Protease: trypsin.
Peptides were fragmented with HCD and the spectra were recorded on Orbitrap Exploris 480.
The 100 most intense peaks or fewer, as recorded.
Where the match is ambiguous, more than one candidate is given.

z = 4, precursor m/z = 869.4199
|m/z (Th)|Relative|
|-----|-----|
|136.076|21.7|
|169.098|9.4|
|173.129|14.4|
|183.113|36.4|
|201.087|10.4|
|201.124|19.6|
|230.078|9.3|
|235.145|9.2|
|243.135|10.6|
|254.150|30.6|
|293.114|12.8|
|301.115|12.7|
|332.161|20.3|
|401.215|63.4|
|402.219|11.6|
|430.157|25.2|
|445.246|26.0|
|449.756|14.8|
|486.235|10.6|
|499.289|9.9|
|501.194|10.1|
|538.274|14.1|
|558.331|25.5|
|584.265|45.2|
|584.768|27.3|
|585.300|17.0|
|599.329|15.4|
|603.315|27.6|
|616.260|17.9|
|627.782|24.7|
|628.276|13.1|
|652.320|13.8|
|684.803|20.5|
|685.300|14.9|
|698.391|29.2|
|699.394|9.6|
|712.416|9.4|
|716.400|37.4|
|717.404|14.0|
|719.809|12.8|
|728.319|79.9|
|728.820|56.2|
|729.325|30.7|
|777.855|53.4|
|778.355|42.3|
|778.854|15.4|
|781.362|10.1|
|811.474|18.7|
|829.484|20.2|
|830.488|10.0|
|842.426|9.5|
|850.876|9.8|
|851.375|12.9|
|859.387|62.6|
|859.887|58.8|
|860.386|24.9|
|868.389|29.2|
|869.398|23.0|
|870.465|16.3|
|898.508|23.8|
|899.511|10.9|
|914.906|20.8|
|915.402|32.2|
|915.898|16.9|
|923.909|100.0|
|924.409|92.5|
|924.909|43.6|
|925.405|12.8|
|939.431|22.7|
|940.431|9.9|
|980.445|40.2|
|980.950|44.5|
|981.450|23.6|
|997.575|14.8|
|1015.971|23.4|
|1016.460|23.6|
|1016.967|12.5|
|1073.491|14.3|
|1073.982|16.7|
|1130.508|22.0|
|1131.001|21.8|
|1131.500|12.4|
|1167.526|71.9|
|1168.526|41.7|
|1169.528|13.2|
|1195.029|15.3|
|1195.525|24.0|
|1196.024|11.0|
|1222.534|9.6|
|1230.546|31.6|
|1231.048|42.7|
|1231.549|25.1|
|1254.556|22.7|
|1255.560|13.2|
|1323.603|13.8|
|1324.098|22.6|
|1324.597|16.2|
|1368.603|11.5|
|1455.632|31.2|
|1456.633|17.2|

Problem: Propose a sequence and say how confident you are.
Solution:
#1 VTAPAYLISVAENDAIEYVSNSPMASENHPER, probability 99%

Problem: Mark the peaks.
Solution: 923.909 [y16 2+], 924.409 [y16 2+ M+1], 728.319 [y13 2+], 1167.526 [y10], 401.215 [y3], 859.387 [y15 2+], 859.887 [y15 2+ M+1], 728.820 [y13 2+ M+1], 777.855 [y14 2+], 584.265 [y10 2+], 980.950 [y17 2+ M+1], 924.909 [y16 2+ M+2], 1231.048 [y22 2+ M+1], 778.355 [y14 2+ M+1], 1168.526 [y10 M+1], 980.445 [y17 2+], 716.400 [b7], 183.113 [b2-H2O], 915.402 [y16-NH3 2+], 1230.546 [y22 2+], 1455.632 [y13], 729.325 [y13 2+ M+2], 254.150 [b3-H2O], 698.391 [b7-H2O], 603.315 [b6], 584.768 [y10 2+ M+1], 445.246 [int PAYL], 558.331 [int PAYLI], 430.157 [int AEND], 1231.549 [y22 2+ M+2], 860.386 [y15 2+ M+2], 627.782 [y11 2+], 1195.525 [y21 2+ M+1], 898.508 [b9-H2O], 981.450 [y17 2+ M+2], 1015.971 [y18 2+], 1254.556 [y11], 939.431 [y8], 1324.098 [y24 2+ M+1], 1130.508 [y20 2+], 1131.001 [y20 2+ M+1], 136.076 [imm. Y], 914.906 [y16-H2O 2+], 684.803 [y12 2+], 332.161 [int PAY], 829.484 [b8], 201.124 [b2], 811.474 [b8-H2O], 1456.633 [y13 M+1], 585.300 [b6-H2O], 915.898 [y16-NH3 2+ M+1], 1324.597 [y24 2+ M+2], 778.854 [y14 2+ M+2], 1195.029 [y21 2+], 685.300 [y12 2+ M+1], 997.575 [b10-H2O], 173.129 [a2], 1073.491 [y19 2+], 538.274 [y4], 717.404 [b7 M+1], 1323.603 [y24 2+], 652.320 [y5], 1255.560 [y11 M+1], 1169.528 [y10 M+2], 851.375 [y7-NH3], 719.809 [y13-NH3 2+], 293.114 [int EY], 925.405 [y16 2+ M+3], 301.115 [int NDA], 1131.500 [y20 2+ M+2], 402.219 [y3 M+1], 1368.603 [y12], 1196.024 [y21 2+ M+2], 899.511 [b9-H2O M+1], 243.135 [int IE], 201.087 [int AE], 781.362 [y6], 830.488 [b8 M+1], 940.431 [y8 M+1], 850.876 [y15-NH3 2+], 699.394 [b7-H2O M+1], 169.098 [int AP], 230.078 [int ND]

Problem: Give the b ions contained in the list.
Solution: b2, b6, b7 and b8.

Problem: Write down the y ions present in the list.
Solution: y3, y4, y5, y6, y8, y10, y11, y12, y13, y14, y15, y16, y17, y18, y19, y20, y21, y22 and y24.

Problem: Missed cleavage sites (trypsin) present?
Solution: There are none.

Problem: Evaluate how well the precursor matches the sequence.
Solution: The mass error is +2.8 ppm, as the calculated m/z is 869.4175.